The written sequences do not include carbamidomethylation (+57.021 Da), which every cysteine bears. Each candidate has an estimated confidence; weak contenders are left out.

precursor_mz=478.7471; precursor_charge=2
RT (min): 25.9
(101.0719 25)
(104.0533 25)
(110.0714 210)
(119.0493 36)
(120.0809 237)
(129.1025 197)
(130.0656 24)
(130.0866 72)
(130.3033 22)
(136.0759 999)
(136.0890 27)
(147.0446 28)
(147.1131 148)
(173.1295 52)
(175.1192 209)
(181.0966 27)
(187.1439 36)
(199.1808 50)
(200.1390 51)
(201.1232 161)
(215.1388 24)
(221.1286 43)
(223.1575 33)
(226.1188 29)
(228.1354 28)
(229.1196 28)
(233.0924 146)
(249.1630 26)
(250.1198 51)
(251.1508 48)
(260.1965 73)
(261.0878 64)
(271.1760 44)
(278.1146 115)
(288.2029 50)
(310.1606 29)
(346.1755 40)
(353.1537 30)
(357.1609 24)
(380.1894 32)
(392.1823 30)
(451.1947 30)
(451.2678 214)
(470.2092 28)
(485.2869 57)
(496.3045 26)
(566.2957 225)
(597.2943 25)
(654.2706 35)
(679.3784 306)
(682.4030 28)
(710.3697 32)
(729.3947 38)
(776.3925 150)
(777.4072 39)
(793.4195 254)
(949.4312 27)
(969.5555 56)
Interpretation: YNLDYIR
ID confidence: 99%
Mods: none; Precursor mass error: +3.5 ppm; Intensity explained: 57%; Cleavages seen: 6 of 6
Peak assignments: 136.0759 [imm Y] | 175.1192 [y1] | 200.1390 [int(NL-CO)] | 201.1232 [int(LD-CO)] | 228.1354 [int(NL)] | 229.1196 [int(LD)] | 250.1198 [a2] | 261.0878 [b2-NH3] | 271.1760 [y2-NH3] | 278.1146 [b2] | 288.2029 [y2] | 392.1823 [int(LDY)] | 451.2678 [y3] | 566.2957 [y4] | 679.3784 [y5] | 776.3925 [y6-NH3] | 793.4195 [y6]

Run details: The sample was digested using trypsin. Dissociation method: HCD.